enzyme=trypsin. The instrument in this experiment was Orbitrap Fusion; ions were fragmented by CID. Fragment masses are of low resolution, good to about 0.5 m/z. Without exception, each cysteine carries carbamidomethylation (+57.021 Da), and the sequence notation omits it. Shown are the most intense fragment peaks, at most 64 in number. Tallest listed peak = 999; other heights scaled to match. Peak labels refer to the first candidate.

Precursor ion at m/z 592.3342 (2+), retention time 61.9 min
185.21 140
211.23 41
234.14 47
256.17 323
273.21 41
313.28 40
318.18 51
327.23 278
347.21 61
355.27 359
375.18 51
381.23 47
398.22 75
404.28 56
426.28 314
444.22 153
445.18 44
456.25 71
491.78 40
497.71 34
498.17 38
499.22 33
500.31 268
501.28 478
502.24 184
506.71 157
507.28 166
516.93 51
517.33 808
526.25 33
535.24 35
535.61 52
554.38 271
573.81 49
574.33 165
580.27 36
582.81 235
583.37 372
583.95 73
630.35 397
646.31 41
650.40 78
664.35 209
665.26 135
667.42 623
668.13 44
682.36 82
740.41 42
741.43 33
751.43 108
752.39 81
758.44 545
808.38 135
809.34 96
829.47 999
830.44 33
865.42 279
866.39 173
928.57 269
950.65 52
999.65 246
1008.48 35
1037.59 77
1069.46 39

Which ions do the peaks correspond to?
y2 +SK at 234.14 | y5 +PDA at 517.33 | y6 +L at 630.35 | y7 +Q at 758.44 | y8 +A at 829.47 | y9 +V at 928.57 | y10 +A at 999.65 | b2 +AL at 185.21 | b3 +A at 256.17 | b4 +V at 355.27 | b5 +A at 426.28 | b6 +Q at 554.38 | b7 +L at 667.42 | b10 +PDA at 950.65 | b11 +S at 1037.59 | y7-H2O at 740.41 | b7-NH3 at 650.40 | a4 at 327.23 | a5 at 398.22 | y5-NH3 or y10^2+ at 500.31 | prec-H2O^2+ at 583.37 | y8 isotope at 830.44

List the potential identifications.
- ALAVAQLPDASK, near certain, 99%

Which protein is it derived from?
peptidylprolyl isomerase (AB1Y20_017567, A0AB34JN01), residues 232 to 243.

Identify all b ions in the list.
b2, b3, b4, b5, b6, b7, b10 and b11.

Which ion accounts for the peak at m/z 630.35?
What appears at m/z 630.35 is y6, namely the last 6 residues (LPDASK), charge 1+.

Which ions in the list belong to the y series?
y2, y5, y6, y7, y8, y9 and y10.